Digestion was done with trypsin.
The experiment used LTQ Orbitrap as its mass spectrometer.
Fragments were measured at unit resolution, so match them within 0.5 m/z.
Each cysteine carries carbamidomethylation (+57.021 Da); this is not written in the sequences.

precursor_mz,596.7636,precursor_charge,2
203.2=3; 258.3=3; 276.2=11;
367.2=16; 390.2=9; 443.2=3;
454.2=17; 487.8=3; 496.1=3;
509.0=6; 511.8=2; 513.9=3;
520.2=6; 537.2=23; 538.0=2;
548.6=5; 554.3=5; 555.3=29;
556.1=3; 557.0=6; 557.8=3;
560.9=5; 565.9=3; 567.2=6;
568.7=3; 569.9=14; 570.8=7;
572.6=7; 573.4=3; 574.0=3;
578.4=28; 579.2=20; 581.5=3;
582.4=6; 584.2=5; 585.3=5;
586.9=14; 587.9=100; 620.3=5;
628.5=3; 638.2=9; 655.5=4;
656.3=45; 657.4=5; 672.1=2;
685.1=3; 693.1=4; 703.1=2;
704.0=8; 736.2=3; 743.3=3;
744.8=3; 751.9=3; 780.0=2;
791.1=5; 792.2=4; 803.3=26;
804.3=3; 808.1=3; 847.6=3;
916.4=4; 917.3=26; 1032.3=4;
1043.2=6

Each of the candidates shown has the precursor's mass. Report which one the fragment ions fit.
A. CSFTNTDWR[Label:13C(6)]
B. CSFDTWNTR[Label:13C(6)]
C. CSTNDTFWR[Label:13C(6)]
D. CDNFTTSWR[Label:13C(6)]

D
b and y ion matches: 3 for A, 2 for B, 4 for C and 11 for D.

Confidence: 0.99
Annotated peaks: {"b2": 276.2, "y2": 367.2, "b3": 390.2, "y3": 454.2, "b4-NH3": 520.2, "b4": 537.2, "b4 iso1": 538.0, "y4": 555.3, "y4 iso1": 556.1, "precursor-H2O^2": 587.9, "b5": 638.2, "y5": 656.3, "y5 iso1": 657.4, "y6": 803.3, "y6 iso1": 804.3, "y7": 917.3}